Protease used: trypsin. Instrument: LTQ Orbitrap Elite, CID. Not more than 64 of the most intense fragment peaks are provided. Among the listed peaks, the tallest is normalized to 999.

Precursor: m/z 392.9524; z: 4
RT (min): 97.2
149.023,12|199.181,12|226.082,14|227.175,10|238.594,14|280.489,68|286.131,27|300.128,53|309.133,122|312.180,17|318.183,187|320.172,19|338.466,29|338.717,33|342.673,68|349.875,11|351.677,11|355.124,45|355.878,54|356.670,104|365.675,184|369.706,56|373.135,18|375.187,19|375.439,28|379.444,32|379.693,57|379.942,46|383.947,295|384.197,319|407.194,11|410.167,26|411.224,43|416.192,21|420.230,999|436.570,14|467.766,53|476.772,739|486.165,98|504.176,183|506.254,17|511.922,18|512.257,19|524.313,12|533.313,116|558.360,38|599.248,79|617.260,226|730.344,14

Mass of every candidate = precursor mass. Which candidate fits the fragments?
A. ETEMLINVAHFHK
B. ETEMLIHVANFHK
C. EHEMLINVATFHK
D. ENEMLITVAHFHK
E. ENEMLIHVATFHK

It is D, ENEMLITVAHFHK.

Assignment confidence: very high, 99%
Assigned peaks:
199.18,internal LI-CO
226.08,b2-H2O+
227.18,internal LI
280.49,y7+++
318.18,y8+++
320.17,y5++
355.12,b3-H2O+
355.88,y9+++
369.71,y6++
373.14,b3+
411.22,y7-H2O++
420.23,y7++
467.77,y8-H2O++
476.77,y8++
486.17,b4-H2O+
504.18,b4+
524.31,y9-H2O++
533.31,y9++
599.25,b5-H2O+
617.26,b5+
730.34,b6+